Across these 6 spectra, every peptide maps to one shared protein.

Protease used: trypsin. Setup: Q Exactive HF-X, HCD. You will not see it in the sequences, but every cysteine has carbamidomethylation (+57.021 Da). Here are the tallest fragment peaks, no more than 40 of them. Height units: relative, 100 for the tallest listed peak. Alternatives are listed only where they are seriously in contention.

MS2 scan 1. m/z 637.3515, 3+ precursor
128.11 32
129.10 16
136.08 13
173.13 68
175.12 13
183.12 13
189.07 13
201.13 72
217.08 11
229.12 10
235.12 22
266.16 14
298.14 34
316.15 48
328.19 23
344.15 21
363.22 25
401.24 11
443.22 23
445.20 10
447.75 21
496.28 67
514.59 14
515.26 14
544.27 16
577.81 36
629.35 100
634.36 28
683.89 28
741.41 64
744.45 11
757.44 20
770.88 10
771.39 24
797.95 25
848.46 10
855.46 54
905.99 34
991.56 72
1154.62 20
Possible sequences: {"VTDIDVIYPHKPAGASAR": "very strong"}
Assigned peaks:
| m/z | ion |
|---|---|
| 136.08 | Imm-Y |
| 173.13 | a2 |
| 175.12 | y1 |
| 183.12 | b2-H2O |
| 201.13 | b2 |
| 217.08 | internal TD |
| 229.12 | internal DI |
| 235.12 | internal PH |
| 266.16 | internal HK |
| 298.14 | b3-H2O |
| 316.15 | b3 |
| 328.19 | internal IDV |
| 344.15 | internal DID |
| 363.22 | internal PHK |
| 443.22 | internal DIDV |
| 445.20 | internal TDID |
| 447.75 | y9++ |
| 496.28 | y10++ |
| 515.26 | y6-NH3 |
| 544.27 | b5 |
| 577.81 | y11++ |
| 629.35 | y7 |
| 634.36 | y12++ |
| 683.89 | y13++ |
| 741.41 | y14++ |
| 757.44 | y8 |
| 797.95 | y15++ |
| 855.46 | y16++ |
| 905.99 | y17++ |
| 991.56 | y10 |
| 1154.62 | y11 |

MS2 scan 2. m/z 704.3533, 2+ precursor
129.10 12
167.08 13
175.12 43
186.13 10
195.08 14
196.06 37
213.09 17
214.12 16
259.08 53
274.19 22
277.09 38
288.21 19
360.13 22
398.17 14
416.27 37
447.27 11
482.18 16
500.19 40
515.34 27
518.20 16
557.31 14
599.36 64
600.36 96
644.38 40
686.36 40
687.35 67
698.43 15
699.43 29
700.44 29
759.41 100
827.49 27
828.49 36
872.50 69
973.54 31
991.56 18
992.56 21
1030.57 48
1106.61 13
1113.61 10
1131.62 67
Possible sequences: {"EM[Oxidation]TGTLDEVQIR": "very strong"}
Assigned peaks:
| m/z | ion |
|---|---|
| 175.12 | y1 |
| 213.09 | b2-CH4SO |
| 259.08 | b2-H2O |
| 277.09 | b2 |
| 288.21 | y2 |
| 360.13 | b3-H2O |
| 416.27 | y3 |
| 515.34 | y4 |
| 518.20 | b5-H2O |
| 557.31 | y10-H2O++ |
| 644.38 | y5 |
| 759.41 | y6 |
| 872.50 | y7 |
| 973.54 | y8 |
| 1030.57 | y9 |
| 1113.61 | y10-H2O |
| 1131.62 | y10 |

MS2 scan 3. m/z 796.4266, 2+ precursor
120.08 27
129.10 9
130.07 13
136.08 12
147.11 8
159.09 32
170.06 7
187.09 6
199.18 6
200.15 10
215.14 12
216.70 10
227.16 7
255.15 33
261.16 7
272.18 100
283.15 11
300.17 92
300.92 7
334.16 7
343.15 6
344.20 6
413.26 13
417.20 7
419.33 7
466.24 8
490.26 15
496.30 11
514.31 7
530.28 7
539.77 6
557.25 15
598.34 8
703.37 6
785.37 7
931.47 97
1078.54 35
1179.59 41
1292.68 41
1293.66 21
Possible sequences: {"WLLTFPMNVDVEK": "very strong"}
Assigned peaks:
| m/z | ion |
|---|---|
| 120.08 | Imm-F |
| 129.10 | y1-H2O |
| 147.11 | y1 |
| 159.09 | Imm-W |
| 215.14 | internal LT |
| 272.18 | a2 |
| 300.17 | b2 |
| 343.15 | internal PMN |
| 413.26 | b3 |
| 466.24 | y8++ |
| 490.26 | y4 |
| 496.30 | b4-H2O |
| 514.31 | b4 |
| 539.77 | y9++ |
| 557.25 | internal PMNVD |
| 703.37 | y6 |
| 931.47 | y8 |
| 1078.54 | y9 |
| 1179.59 | y10 |
| 1292.68 | y11 |

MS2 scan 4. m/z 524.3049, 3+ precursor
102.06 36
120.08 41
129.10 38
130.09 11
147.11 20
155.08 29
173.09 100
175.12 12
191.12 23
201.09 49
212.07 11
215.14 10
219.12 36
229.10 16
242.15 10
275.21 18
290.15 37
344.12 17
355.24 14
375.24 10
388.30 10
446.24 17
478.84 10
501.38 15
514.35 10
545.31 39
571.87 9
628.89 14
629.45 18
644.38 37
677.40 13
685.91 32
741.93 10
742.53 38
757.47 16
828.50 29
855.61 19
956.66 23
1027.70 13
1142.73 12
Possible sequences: {"AENNDATILQLLKK": "very strong"}
Assigned peaks:
| m/z | ion |
|---|---|
| 102.06 | Imm-E |
| 129.10 | y1-H2O |
| 130.09 | y1-NH3 |
| 147.11 | y1 |
| 173.09 | a2 |
| 201.09 | b2 |
| 215.14 | internal TI |
| 229.10 | internal NN |
| 242.15 | internal LQ |
| 275.21 | y2 |
| 344.12 | internal NND |
| 355.24 | internal ILQ |
| 388.30 | y3 |
| 478.84 | y8++ |
| 501.38 | y4 |
| 514.35 | y9++ |
| 571.87 | y10++ |
| 628.89 | y11++ |
| 677.40 | y12-NH3++ |
| 685.91 | y12++ |
| 741.93 | y13-NH3++ |
| 742.53 | y6 |
| 855.61 | y7 |
| 956.66 | y8 |
| 1027.70 | y9 |
| 1142.73 | y10 |
Probably mixed in: FAALVVVGDR (2+), giving y1 175.12, b2 219.12, b3 290.15, y4 446.24, y5 545.31, y6 644.38, b8 757.47, y8 828.50

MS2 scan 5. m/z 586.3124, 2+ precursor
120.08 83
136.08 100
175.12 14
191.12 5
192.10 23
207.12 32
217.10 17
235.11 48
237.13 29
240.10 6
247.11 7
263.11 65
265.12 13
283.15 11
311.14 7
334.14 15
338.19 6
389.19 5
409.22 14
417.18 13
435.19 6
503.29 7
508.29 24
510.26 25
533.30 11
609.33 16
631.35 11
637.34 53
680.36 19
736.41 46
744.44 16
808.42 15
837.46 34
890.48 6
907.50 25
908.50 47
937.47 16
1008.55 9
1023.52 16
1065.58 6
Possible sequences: {"YTYLQNLEK": "very strong"}
Assigned peaks:
| m/z | ion |
|---|---|
| 136.08 | Imm-Y |
| 237.13 | a2 |
| 247.11 | b2-H2O |
| 265.12 | b2 |
| 503.29 | y4 |
| 631.35 | y5 |
| 744.44 | y6 |
| 890.48 | y7-NH3 |
| 907.50 | y7 |
| 1008.55 | y8 |
Probably mixed in: FDATVEVAYR (2+), giving y1 175.12, b2 263.11, b3 334.14, y2 338.19, y3 409.22, b4 435.19, y4 508.29, y5 637.34, y6 736.41, y7 837.46, y8 908.50, y9 1023.52

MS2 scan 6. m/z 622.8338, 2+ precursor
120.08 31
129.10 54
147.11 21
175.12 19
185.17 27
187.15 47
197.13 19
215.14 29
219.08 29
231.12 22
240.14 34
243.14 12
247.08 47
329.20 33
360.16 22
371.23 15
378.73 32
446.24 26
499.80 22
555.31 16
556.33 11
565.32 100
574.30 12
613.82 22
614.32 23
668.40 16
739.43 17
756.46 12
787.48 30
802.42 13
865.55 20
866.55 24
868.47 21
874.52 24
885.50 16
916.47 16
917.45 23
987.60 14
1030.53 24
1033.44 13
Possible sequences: {"DMIEALSRPGR": "very strong"}
Assigned peaks:
| m/z | ion |
|---|---|
| 175.12 | y1 |
| 219.08 | a2 |
| 243.14 | internal IE |
| 247.08 | b2 |
| 329.20 | y3 |
| 360.16 | b3 |
| 378.73 | y7++ |
| 499.80 | y9++ |
| 565.32 | y10++ |
| 613.82 | prec-H2O++ |
| 614.32 | prec-NH3++ |
| 668.40 | y6-NH3 |
| 739.43 | y7-NH3 |
| 756.46 | y7 |
| 868.47 | y8-NH3 |
| 885.50 | y8 |
| 916.47 | b8 |
Probably mixed in: ITLDDIQPSSR (2+), giving b2 215.14, y4 446.24, y5 574.30, y7 802.42, y8 917.45, y9 1030.53

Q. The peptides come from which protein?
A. Tex family protein (RAK27_02240, A0AAW9K2F2, Carnobacterium maltaromaticum).

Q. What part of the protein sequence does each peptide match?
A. AENNDATILQLLKK (2-15), EMTGTLDEVQIR (47-58), YTYLQNLEK (64-72), WLLTFPMNVDVEK (133-145), VTDIDVIYPHKPAGASAR (347-364), DMIEALSRPGR (619-629).

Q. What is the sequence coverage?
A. covered=77; length=727 residues; coverage=11%